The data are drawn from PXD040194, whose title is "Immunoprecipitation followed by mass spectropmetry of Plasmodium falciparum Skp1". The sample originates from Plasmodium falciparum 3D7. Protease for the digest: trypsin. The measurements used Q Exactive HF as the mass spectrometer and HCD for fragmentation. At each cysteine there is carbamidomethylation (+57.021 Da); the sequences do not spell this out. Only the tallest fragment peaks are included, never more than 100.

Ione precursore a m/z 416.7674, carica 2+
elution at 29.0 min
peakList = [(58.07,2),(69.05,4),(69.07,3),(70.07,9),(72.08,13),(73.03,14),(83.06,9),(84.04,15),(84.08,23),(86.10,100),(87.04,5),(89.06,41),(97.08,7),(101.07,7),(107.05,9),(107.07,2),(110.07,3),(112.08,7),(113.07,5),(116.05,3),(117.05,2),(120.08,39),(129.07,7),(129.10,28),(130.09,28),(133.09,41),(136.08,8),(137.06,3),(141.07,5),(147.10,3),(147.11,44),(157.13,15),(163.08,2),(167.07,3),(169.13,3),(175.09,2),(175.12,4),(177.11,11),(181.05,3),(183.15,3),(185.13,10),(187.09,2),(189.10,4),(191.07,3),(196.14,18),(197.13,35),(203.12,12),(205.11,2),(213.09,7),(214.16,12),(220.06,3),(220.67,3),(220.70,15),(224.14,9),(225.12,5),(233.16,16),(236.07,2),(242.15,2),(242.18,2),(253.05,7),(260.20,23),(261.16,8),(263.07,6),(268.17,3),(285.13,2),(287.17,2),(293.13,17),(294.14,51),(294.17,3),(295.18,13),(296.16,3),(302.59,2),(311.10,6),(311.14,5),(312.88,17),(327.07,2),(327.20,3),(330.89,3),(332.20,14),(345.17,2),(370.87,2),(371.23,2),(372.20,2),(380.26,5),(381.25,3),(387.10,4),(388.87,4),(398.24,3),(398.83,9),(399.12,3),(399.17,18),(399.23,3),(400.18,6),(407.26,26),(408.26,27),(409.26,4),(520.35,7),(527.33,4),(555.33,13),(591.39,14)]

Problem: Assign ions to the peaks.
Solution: 147.11 = y1 +K, 260.20 = y2 +L, 407.26 = y3 +F, 520.35 = y4 +I, 591.39 = y5 +A, 242.15 = b2 +QL, 129.10 = y1-H2O, 130.09 = y1-NH3, 242.18 = y2-H2O, 224.14 = b2-H2O, 225.12 = b2-NH3, 295.18 = b3-H2O, 296.16 = b3-NH3, 555.33 = b5-H2O, 101.07 = a1, 214.16 = a2, 332.20 = int AIF, 84.04 = imm Q-NH3, 84.08 = imm K-NH3, 86.10 = imm L/I, 120.08 = imm F

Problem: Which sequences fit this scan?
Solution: QLAIFLK
Estimated probability: 0.99

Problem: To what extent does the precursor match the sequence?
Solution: Calc. m/z 416.7682, error -1.9 ppm.

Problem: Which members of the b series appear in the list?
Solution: b2.

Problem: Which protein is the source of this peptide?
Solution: Eukaryotic translation initiation factor 3 subunit L (PF3D7_0612100, C6KSW5), residues 414 to 420.

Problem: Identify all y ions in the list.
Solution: y1, y2, y3, y4 and y5.